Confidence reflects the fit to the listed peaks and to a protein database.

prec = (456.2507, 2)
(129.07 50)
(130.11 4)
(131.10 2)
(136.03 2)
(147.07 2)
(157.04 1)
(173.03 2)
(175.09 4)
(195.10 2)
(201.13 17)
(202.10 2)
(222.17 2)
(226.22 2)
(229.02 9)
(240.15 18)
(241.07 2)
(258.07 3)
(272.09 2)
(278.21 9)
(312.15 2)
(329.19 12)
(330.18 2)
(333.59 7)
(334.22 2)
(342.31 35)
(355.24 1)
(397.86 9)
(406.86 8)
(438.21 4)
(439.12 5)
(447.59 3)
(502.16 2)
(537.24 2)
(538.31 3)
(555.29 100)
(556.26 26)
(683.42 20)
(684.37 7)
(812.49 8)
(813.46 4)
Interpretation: VEKPEGPR [99%]
Precursor error: -0.4 ppm | Intensity explained: 70% | Order taken from the database: P4-G6
What each peak is:
y1 175.09
y2 272.09
y5 555.29
y5²⁺ 278.21
y6 683.42
y6²⁺ 342.31
y7 812.49
y7²⁺ 406.86
b2 229.02
y3-NH3 312.15
y5-H2O 537.24
y5-NH3 538.31
y7-H2O²⁺ 397.86
a2 201.13
y3 or a3 329.19
y5+i 556.26
y6+i 684.37
y7+i 813.46

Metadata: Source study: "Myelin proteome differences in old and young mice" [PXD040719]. Organism: Mus musculus. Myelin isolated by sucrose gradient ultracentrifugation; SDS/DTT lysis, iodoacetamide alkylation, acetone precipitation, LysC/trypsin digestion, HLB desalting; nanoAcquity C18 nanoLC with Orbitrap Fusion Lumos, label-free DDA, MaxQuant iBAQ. The sample: strain: C57BL/6J; material: sciatic nerve myelin fraction (pooled nerves); extract: myelin isolated by sucrose gradient ultracentrifugation. Enzyme used for proteolysis: trypsin. Fragment spectra were generated by HCD and measured on Orbitrap Fusion Lumos. Fragment tolerance: 0.5 m/z.